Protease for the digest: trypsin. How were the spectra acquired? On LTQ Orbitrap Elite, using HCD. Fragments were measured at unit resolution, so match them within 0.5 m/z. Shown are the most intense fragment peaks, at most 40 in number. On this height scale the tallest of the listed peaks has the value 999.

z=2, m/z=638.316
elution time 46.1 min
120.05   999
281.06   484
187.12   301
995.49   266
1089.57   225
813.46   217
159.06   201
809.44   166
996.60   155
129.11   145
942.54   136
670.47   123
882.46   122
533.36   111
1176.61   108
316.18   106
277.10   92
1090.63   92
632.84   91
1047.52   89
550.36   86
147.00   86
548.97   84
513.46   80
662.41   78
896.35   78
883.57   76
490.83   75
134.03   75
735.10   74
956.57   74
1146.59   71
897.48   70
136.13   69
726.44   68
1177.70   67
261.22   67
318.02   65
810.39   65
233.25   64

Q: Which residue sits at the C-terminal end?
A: Aspartate (D)

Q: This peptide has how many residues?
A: 11 residues long.

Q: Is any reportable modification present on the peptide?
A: No modifications to list.

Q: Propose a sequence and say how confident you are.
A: VSFESKGFIFD, 99%

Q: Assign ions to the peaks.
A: imm. F = 120.05, y1 = 134.03, a2 = 159.06, b2 = 187.12, y2 = 281.06, b3-H2O = 316.18, b5 = 550.36, y6 = 726.44, y7 = 813.46, b8 = 882.46, b8 M+1 = 883.57, y8 = 942.54, b9 = 995.49, b9 M+1 = 996.60, y9 = 1089.57, y9 M+1 = 1090.63, y10 = 1176.61, y10 M+1 = 1177.70

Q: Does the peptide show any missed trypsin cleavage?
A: Number missed: 1, directly after K6.